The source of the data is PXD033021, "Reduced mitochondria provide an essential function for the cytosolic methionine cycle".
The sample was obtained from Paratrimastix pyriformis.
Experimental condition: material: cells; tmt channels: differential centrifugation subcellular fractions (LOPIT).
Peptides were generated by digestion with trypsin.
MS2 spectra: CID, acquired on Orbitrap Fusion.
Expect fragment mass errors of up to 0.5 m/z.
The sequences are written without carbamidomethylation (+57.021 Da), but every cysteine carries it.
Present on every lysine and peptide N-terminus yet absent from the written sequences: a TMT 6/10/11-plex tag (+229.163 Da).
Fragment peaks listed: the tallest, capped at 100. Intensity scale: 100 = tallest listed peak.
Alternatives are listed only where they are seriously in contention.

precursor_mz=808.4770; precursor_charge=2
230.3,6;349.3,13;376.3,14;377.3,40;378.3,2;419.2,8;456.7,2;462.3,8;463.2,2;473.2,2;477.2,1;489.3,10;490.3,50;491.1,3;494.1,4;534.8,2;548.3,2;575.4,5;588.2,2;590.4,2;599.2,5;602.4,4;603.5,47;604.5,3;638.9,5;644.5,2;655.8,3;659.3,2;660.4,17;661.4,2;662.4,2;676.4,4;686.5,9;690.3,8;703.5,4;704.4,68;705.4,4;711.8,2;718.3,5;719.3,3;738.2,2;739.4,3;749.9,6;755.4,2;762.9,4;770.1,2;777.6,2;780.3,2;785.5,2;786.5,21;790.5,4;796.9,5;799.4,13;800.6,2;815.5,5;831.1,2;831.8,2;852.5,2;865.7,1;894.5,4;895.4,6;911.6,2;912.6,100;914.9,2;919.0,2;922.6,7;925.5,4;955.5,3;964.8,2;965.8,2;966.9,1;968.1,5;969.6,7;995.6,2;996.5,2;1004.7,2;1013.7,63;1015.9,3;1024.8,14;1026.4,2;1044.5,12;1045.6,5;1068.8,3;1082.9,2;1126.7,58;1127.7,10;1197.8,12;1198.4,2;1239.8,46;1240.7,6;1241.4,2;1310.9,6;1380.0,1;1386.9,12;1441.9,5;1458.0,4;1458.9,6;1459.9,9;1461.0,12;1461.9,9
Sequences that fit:
- FIITPPGLELMR (very high, 99%)
Chemical formula: C73[13C]4H127N16[15N]O18S
Theoretical neutral mass: 1614.9370 Da
Mass error: +1.5 ppm
Cleavages seen: 11 of 11
Organism: Paratrimastix pyriformis
Measured neutral mass: 1614.939 Da
Marked peaks: 349.3 is a1, 377.3 is b1, 378.3 is b1 13C, 419.2 is y3, 462.3 is a2, 490.3 is b2, 575.4 is a3, 603.5 is b3, 604.5 is b3 13C, 686.5 is b4-18, 704.4 is b4, 705.4 is b4 13C, 718.3 is y6, 799.4 is p-18^2+, 815.5 is y7, 894.5 is y8-18, 895.4 is y8-17, 912.6 is y8, 955.5 is b7, 995.6 is y9-18, 1013.7 is y9, 1068.8 is b8, 1126.7 is y10, 1127.7 is y10 13C, 1197.8 is b9, 1239.8 is y11, 1240.7 is y11 13C, 1310.9 is b10, 1441.9 is b11